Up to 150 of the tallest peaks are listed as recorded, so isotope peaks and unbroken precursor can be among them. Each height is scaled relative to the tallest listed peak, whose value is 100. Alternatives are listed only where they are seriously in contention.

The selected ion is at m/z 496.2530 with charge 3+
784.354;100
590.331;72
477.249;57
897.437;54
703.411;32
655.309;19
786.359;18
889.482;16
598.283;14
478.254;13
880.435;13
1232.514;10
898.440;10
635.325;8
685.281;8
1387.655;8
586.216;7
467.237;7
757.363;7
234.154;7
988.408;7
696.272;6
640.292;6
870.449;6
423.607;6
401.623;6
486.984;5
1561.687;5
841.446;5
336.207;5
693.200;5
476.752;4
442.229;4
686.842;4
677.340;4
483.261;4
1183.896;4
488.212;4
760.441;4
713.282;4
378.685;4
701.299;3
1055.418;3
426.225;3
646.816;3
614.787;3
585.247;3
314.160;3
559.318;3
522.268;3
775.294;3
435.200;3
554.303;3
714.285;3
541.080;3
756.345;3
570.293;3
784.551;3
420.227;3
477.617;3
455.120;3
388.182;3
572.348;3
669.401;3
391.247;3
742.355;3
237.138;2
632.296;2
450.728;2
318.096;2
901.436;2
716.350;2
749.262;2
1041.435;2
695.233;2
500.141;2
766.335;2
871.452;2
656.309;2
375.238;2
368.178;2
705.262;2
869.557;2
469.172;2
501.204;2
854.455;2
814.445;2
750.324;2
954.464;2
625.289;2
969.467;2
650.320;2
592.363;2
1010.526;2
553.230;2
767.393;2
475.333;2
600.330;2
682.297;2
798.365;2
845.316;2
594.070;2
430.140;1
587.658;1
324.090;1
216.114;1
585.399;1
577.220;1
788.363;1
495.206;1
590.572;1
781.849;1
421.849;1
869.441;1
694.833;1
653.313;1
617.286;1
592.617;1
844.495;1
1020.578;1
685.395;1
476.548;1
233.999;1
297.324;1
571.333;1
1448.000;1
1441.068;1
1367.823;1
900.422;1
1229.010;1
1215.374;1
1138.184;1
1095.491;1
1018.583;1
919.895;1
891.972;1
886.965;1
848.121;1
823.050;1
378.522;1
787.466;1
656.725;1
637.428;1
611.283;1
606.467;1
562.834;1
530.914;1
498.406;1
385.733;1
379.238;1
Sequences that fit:
#1 VVHMMGELLGWSK (confidence 0.90)
PTMs: none; Molecular formula: C67H107N17O17S2; Theoretical neutral mass: 1485.7472 Da; Error: -6.8 ppm; Cleavages seen: 7 of 12; Protein: Glycerol-3-phosphate dehydrogenase (AM587_10005591, W2GX94); Precursor neutral mass: 1485.737 Da
Fragment assignments: internal-VH (237.138), b3 (336.207), internal-VHM (368.178), y3 (420.227), y4 (477.249), y4 iso1 (478.254), a5 (570.293), y5 (590.331), b5 (598.283), b6 (655.309), b6 iso1 (656.309), y6-H2O (685.395), y6 (703.411), b7-H2O (766.335), b7 (784.354), y7-H2O (814.445), a8 (869.441), y8 (889.482), b8 (897.437), b8 iso1 (898.440), b9 (1010.526)

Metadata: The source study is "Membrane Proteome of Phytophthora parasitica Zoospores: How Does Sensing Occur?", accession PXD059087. The sample was taken from Phytophthora nicotianae. Flagella and cell bodies separated, membrane proteins enriched (Mem-PER kit), SDS-PAGE gel bands trypsin-digested, C18 desalted; nanoElute C18 Aurora column, timsTOF Pro, positive DDA-PASEF, PEAKS label-free quantification. Sample conditions: material: zoospore flagella membrane fraction; time: zoospore stage; medium: V8 liquid medium, then 2% water agar for 7 days, zoospores released in water; extract: membrane-enriched (Mem-PER), SDS-PAGE gel band in-gel tryptic digest. Cleavage enzyme: trypsin. The instrument in this experiment was timsTOF Pro.